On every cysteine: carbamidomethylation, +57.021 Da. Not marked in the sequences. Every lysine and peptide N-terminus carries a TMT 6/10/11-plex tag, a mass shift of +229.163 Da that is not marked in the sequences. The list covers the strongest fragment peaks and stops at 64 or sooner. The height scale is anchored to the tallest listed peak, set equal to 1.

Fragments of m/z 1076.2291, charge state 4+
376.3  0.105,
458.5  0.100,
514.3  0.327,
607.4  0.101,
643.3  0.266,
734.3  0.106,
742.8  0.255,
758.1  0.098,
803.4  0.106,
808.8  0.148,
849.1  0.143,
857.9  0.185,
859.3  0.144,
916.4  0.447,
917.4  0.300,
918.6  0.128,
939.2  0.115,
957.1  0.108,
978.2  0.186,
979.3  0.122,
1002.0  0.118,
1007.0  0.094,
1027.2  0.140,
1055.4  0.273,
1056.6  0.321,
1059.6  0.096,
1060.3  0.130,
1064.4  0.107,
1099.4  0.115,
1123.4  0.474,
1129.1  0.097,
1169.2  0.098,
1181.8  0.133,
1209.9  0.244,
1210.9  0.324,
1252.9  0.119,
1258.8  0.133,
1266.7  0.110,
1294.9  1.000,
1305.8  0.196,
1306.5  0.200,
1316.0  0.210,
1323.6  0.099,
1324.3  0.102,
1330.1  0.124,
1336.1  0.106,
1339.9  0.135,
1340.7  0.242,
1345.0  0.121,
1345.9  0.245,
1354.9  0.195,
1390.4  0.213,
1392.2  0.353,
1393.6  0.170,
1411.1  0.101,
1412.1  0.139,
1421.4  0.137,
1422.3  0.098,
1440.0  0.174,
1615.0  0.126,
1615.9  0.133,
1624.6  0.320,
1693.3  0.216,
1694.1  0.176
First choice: GDSEDGS[+79.9663]PSGTNAETPSGDDFSLSLADTNLPSEVEPELR
Confidence: 35%
Competing matches: GDS[+79.9663]EDGSPSGTNAETPSGDDFSLSLADTNLPSEVEPELR (20%)
These differ only in where the modification sits.
Labelled peaks, taking the likeliest candidate: [(514.3, "y4"), (643.3, "y5"), (859.3, "b7-H3PO4"), (1055.4, "y9"), (1123.4, "b9-H2O"), (1210.9, "b22++"), (1294.9, "y24++"), (1345.0, "y25++"), (1393.6, "b26-H2O++"), (1411.1, "b27-H3PO4++"), (1624.6, "b30++ or y31++")]

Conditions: Sample species: Homo sapiens. Sample conditions: strain: HEK293T; material: cells; extract: phosphopeptide enrichment (Fe-NTA); fraction: 3. Enzyme: trypsin. Instrument = Orbitrap Fusion Lumos; fragmentation = CID. Fragment m/z values are accurate only to about 0.5.